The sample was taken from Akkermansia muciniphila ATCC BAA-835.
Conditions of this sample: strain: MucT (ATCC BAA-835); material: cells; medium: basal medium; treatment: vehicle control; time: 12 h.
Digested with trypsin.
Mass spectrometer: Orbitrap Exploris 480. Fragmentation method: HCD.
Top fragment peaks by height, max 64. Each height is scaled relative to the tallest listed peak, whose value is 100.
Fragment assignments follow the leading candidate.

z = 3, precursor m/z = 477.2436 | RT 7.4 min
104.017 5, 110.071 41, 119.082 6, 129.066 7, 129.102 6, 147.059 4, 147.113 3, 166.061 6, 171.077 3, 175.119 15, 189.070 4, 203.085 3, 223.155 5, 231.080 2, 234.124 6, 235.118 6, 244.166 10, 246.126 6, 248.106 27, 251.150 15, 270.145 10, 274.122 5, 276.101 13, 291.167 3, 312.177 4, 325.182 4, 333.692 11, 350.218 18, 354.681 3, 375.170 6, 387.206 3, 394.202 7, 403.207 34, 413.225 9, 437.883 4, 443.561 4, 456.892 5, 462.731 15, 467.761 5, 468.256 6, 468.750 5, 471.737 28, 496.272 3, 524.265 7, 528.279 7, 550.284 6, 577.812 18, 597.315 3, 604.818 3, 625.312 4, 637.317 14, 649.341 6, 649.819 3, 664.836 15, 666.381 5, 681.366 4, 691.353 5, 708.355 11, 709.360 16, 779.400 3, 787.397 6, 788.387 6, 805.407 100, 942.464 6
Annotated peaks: 805.41: y7 | 110.07: Imm-H | 403.21: y7(2+) | 471.74: y8(2+) | 248.11: a2 | 350.22: VLH internal | 577.81: y10(2+) | 462.73: y8-H2O(2+) | 175.12: y1 | 251.15: LH internal | 664.84: y11(2+) | 637.32: y5 | 276.10: b2 | 708.36: y6 | 413.23: y3 | 394.20: y7-H2O(2+) | 528.28: y9(2+) | 524.27: C[Propionamide]VLH internal | 375.17: b3 | 246.13: C[Propionamide]V-CO internal | 787.40: y7-H2O | 235.12: HP internal | 550.28: y4 | 942.46: y8 | 788.39: y7-NH3 | 223.16: LH-CO internal | 274.12: C[Propionamide]V internal | 625.31: b5 | 312.18: y2 | 443.56: y11(3+) | 597.32: a5 | 354.68: y6(2+) | 387.21: C[Propionamide]VL internal
Top hit: TC[Propionamide]VLHPASHTHR - 90%
Modified residues: propionamide on C2
Calculated monoisotopic mass: 1428.7045 Da
Precursor error: +3.2 ppm
Share of listed intensity explained: 74%
Cleavages seen: 11 of 11
Protein match: O-acetylhomoserine/O-acetylserine sulfhydrylase (Amuc_0790, B2UQ89)
Position in protein: 381-392
Measured neutral mass: 1428.709 Da
Stretches of unproven order: none